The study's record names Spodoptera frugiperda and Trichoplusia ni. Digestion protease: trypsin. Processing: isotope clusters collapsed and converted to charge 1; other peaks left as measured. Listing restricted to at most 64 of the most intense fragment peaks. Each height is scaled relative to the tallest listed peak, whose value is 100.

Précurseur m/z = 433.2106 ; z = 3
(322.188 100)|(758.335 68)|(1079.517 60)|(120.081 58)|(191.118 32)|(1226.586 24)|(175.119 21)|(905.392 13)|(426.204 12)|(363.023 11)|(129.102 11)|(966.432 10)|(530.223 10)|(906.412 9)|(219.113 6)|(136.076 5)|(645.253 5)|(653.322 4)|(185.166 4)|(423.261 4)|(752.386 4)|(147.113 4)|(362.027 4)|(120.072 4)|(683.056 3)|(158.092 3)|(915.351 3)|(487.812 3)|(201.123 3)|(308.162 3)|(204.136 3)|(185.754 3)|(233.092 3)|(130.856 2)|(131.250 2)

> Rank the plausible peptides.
{"AFIDREEDFR": "99%"}

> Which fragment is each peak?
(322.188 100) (y2)|(758.335 68) (unassigned)|(1079.517 60) (y8)|(120.081 58) (imm. F)|(191.118 32) (a2)|(1226.586 24) (y9)|(175.119 21) (y1)|(905.392 13) (unassigned)|(426.204 12) (y6²⁺)|(363.023 11) (unassigned)|(129.102 11) (unassigned)|(966.432 10) (y7)|(530.223 10) (internal-DREE)|(906.412 9) (unassigned)|(219.113 6) (b2)|(136.076 5) (unassigned)|(645.253 5) (unassigned)|(653.322 4) (unassigned)|(185.166 4) (unassigned)|(423.261 4) (unassigned)|(752.386 4) (unassigned)|(147.113 4) (unassigned)|(362.027 4) (unassigned)|(120.072 4) (unassigned)|(683.056 3) (unassigned)|(158.092 3) (y1-NH3)|(915.351 3) (unassigned)|(487.812 3) (unassigned)|(201.123 3) (unassigned)|(308.162 3) (unassigned)|(204.136 3) (unassigned)|(185.754 3) (unassigned)|(233.092 3) (unassigned)|(130.856 2) (unassigned)|(131.250 2) (unassigned)

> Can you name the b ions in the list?
b2.

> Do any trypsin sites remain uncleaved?
Yes, 1; the enzyme did not cut after R5.

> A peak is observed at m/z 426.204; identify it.
The signal at m/z 426.204 corresponds to y6²⁺, namely the last 6 residues (REEDFR), charge 2+.